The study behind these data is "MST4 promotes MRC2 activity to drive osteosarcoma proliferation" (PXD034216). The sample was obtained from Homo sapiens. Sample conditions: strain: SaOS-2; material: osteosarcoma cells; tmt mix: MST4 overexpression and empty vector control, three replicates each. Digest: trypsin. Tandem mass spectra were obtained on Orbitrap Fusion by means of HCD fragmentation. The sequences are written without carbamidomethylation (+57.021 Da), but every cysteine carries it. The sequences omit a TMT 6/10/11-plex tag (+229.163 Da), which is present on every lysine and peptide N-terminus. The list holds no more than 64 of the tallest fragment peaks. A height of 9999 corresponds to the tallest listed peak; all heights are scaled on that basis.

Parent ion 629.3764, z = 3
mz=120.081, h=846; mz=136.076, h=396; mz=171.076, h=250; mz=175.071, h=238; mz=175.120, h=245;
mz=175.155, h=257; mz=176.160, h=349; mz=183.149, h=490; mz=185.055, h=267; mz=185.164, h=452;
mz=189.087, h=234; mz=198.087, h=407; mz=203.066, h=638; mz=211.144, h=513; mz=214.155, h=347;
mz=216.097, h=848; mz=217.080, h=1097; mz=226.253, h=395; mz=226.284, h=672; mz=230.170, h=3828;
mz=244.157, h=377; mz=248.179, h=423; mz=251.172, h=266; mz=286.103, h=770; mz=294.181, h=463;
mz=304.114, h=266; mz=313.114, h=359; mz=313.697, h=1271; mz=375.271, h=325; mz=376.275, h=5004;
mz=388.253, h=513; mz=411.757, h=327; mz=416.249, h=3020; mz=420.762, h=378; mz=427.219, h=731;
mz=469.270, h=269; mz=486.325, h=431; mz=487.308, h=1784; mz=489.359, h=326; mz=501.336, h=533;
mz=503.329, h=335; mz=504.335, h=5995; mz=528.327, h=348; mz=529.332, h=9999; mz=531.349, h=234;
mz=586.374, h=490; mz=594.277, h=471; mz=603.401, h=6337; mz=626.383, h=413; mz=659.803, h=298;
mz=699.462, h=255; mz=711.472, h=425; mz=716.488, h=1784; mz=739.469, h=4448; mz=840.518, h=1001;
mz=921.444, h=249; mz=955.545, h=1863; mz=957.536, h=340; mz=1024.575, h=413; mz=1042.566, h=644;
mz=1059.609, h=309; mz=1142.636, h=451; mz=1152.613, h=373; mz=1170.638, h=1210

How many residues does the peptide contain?
The peptide has 12 residues.

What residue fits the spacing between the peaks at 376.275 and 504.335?
Spacing 128.060 -> glutamine (Q), residue mass 128.059.

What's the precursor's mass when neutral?
Taking the proton mass 1.00728 off the m/z and then multiplying by 3 gives 1885.107 Da.

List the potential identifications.
WLPLTDSQIVQK
Confidence in the match: high

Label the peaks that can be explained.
{"y1": 376.28, "y2": 504.34, "y3": 603.40, "y4": 716.49, "b1": 416.25, "b2": 529.33, "b3": 626.38, "b4": 739.47, "b5": 840.52, "b6": 955.55, "b7": 1042.57, "b8": 1170.64, "y2-H2O": 486.33, "y2-NH3": 487.31, "y2-NH3^2+": 244.16, "y3-NH3": 586.37, "y4-NH3": 699.46, "b7-H2O": 1024.58, "b8-H2O": 1152.61, "a1": 388.25, "a2": 501.34, "a4": 711.47, "a8": 1142.64, "int(DS-CO)": 175.07, "int(LP-CO)": 183.15, "int(DS-H2O)": 185.06, "int(TD-CO)": 189.09, "int(SQ-H2O)": 198.09, "int(DS)": 203.07, "int(LP)": 211.14, "int(SQ)": 216.10, "int(TD)": 217.08, "int(TDS-H2O)": 286.10, "int(TDS)": 304.11, "int(PLTD)": 427.22, "tag ion": 230.17}

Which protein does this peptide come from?
Apoptotic chromatin condensation inducer in the nucleus (ACIN1, Q9UKV3), residues 1226 to 1237.

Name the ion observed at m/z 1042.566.
At m/z 1042.566: b7, corresponding to the first 7 residues (WLPLTDS), charge 1+.

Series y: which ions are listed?
y1, y2, y3 and y4.